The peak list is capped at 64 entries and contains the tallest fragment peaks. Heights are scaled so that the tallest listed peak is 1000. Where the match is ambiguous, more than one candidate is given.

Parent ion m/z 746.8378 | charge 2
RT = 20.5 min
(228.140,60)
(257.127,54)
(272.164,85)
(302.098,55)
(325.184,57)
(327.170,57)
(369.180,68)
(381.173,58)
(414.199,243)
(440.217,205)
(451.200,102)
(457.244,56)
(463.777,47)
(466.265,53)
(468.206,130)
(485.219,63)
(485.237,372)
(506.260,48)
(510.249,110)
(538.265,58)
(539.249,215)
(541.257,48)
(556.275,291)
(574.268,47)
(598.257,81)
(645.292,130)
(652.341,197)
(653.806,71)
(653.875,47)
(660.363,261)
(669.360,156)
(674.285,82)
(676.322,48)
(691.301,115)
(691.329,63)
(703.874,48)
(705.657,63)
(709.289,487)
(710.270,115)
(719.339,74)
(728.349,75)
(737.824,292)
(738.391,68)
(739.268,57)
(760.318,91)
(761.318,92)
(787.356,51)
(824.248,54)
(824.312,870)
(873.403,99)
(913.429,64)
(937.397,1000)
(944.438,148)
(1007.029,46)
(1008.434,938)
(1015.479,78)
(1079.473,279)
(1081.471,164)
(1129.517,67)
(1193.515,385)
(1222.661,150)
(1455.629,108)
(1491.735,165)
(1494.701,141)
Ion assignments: 451.20 (y3), 709.29 (y5), 824.31 (y6), 937.40 (y7), 1008.43 (y8), 1079.47 (y9), 1193.52 (y10), 653.81 (y11 2+), 414.20 (b4), 485.24 (b5), 556.28 (b6), 669.36 (b7), 913.43 (b9), 760.32 (y6-CH4SO), 873.40 (y7-CH4SO), 944.44 (y8-CH4SO), 1015.48 (y9-CH4SO), 1129.52 (y10-CH4SO), 645.29 (y11-NH3 2+), 468.21 (b5-NH3), 538.27 (b6-H2O), 539.25 (b6-NH3), 272.16 (a3), 457.24 (a5), 737.82 (precursor-H2O 2+), 257.13 (internal NAA)
What it could be:
1. DALNAALDEEM[+15.9949]ER [0.99]
Chemical formula: C59H97N17O26S | Intensity explained: 67% | Bond coverage: 9 of 12 | Order not fixed by the main ion series: D1-A2, M11-R13

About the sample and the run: For digestion, trypsin was used. Spectrometer: timsTOF Pro.